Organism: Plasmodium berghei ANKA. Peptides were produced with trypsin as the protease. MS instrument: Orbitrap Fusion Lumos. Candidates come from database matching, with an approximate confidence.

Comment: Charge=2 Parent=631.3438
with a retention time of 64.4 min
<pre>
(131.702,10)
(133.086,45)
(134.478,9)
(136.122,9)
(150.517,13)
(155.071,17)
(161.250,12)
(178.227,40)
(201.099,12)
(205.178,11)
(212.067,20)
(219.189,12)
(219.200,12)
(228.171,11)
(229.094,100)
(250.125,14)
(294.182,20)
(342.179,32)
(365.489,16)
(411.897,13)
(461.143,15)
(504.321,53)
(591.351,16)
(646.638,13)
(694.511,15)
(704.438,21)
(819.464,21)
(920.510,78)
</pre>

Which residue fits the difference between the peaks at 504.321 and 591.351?
They sit 87.030 apart, and that matches serine (S) (residue mass 87.032).

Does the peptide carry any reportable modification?
None to report.

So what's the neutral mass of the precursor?
By the relation M = (m/z − 1.00728) × 2, M is 1260.673 Da.

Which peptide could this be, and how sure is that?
{"NNITDISPLFK": 0.99}

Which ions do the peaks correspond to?
201.099 → a2
212.067 → b2-NH3
229.094 → b2
294.182 → y2
342.179 → b3
504.321 → y4
591.351 → y5
704.438 → y6
819.464 → y7
920.510 → y8